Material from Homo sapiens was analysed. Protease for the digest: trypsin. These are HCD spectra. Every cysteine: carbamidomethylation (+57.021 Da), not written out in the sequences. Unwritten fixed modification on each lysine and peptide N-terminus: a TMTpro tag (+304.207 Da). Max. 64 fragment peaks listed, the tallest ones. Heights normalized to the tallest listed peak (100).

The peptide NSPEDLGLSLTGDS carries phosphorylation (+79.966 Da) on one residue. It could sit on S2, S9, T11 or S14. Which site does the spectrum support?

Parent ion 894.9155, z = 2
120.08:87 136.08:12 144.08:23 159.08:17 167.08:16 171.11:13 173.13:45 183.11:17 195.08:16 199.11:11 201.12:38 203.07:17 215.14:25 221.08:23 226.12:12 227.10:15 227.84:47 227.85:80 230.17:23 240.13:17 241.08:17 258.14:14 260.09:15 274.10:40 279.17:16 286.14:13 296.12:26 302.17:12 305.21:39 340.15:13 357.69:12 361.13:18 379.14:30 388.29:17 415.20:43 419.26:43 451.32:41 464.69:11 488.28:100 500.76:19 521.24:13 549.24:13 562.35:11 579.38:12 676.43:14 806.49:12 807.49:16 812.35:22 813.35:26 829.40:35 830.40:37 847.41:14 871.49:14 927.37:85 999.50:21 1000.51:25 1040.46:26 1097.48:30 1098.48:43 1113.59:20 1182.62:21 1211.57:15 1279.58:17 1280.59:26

Checked against b5 at 927.37, b6 at 1040.46 and b7 at 1097.48: S2 fits, no fit for S9. Agreement with y4 at 379.14, b5 at 927.37 and b7 at 1097.48 is found for S2 but not for T11. The fragment evidence, y4 at 379.14, b5 at 927.37 and b7 at 1097.48, agrees with S2 but not with S14. S2 bears the modification, and the peptide is NS[+79.9663]PEDLGLSLTGDS.

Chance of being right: 99%
Fragment assignments: y2-H2O = 203.07, y2 = 221.08, int GLS-H2O = 240.13, int GLS = 258.14, y3-H2O = 260.09, int TGD = 274.10, int DLG = 286.14, int SLT = 302.17, cleaved tag = 305.21, y4-H2O = 361.13, y4 = 379.14, b1 = 419.26, b2-H3PO4 = 488.28, b4 = 812.35, b5-H3PO4 = 829.40, b5-H3PO4 iso1 = 830.40, b5 = 927.37, b7-H3PO4 = 999.50, b7-H3PO4 iso1 = 1000.51, b6 = 1040.46, b7 = 1097.48, b9-H2O = 1279.58, b9-H2O iso1 = 1280.59